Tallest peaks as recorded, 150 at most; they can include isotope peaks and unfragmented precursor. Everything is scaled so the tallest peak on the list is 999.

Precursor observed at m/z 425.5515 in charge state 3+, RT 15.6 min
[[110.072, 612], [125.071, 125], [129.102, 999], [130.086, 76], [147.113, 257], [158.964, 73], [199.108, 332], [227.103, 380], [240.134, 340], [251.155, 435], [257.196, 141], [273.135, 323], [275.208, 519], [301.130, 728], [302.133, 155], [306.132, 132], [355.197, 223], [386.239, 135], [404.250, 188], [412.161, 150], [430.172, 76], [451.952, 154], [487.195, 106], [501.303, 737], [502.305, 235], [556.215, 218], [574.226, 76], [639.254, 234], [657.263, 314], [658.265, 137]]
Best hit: HYEGSTVPEKK
Reliability: secure
PTMs: none | Precursor error: +1.9 ppm | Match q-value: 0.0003 | Neutral mass: 1273.633 Da | Residues the ladder does not order: H1-Y2, T6-V7
Ions assigned: H immonium = 110.072, y1-H2O = 129.102, y1-NH3 = 130.086, y1 = 147.113, int. PE-CO = 199.108, int. PE = 227.103, y4^2 = 251.155, y2-H2O = 257.196, a2 = 273.135, y2 = 275.208, b2 = 301.130, b2+i = 302.133, int. PEK = 355.197, y3-H2O = 386.239, y3 = 404.250, b3-H2O = 412.161, b3 = 430.172, b4 = 487.195, y4 = 501.303, y4+i = 502.305, b5-H2O = 556.215, b5 = 574.226, b6-H2O = 657.263, b6-H2O+i = 658.265

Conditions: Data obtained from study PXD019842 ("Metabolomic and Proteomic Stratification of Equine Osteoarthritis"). The biological source of the sample is Equus caballus. Proteins were digested with trypsin. Measured on Q Exactive.